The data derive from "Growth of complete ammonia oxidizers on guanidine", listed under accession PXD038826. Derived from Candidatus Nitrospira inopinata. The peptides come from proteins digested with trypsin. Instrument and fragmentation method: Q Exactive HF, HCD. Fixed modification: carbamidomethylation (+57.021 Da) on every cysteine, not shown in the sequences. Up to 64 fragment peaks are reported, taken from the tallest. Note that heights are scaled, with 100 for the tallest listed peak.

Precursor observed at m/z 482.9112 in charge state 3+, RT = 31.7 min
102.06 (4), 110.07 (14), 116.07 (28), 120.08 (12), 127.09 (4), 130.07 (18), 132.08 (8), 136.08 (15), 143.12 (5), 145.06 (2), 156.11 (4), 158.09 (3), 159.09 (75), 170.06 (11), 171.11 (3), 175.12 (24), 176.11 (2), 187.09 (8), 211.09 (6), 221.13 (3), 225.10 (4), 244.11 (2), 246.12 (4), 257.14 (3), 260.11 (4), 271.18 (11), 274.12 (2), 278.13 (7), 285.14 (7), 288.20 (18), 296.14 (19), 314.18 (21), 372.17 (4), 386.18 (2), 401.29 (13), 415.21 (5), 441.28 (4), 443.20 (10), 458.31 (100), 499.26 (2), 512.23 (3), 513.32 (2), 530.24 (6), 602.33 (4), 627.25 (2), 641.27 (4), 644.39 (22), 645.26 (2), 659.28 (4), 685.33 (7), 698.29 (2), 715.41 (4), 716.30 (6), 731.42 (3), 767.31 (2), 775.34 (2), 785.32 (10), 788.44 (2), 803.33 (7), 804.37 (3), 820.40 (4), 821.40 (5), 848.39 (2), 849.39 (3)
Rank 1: ASHFSEGSWGIIR - 99%
Mass error: +4.6 ppm
Cleavages seen: 10 of 12
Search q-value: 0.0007
Protein match: Plastocyanin-like domain-containing protein (NITINOP_0723, A0A0S4KVS0)
Protein's organism: Candidatus Nitrospira
Precursor neutral mass: 1445.712 Da
Stretches of unproven order: A1-H3
Explained peaks: 102.06 immonium E, 110.07 immonium H, 120.08 immonium F, 143.12 internal GI-CO, 145.06 internal GS, 158.09 y1-NH3, 159.09 immonium W, 171.11 internal GI, 175.12 y1, 225.10 internal SH, 244.11 internal WG, 246.12 internal SW-CO, 257.14 internal HF-CO, 271.18 y2-NH3, 274.12 internal SW, 278.13 b3-H2O, 285.14 internal HF, 288.20 y2, 296.14 b3, 314.18 y5-NH3^2, 372.17 internal SHF, 401.29 y3, 415.21 a4, 441.28 y4-NH3, 443.20 b4, 458.31 y4, 512.23 b5-H2O, 530.24 b5, 641.27 b6-H2O, 644.39 y5, 659.28 b6, 698.29 b7-H2O, 716.30 b7, 731.42 y6, 775.34 a8, 785.32 b8-H2O, 788.44 y7, 803.33 b8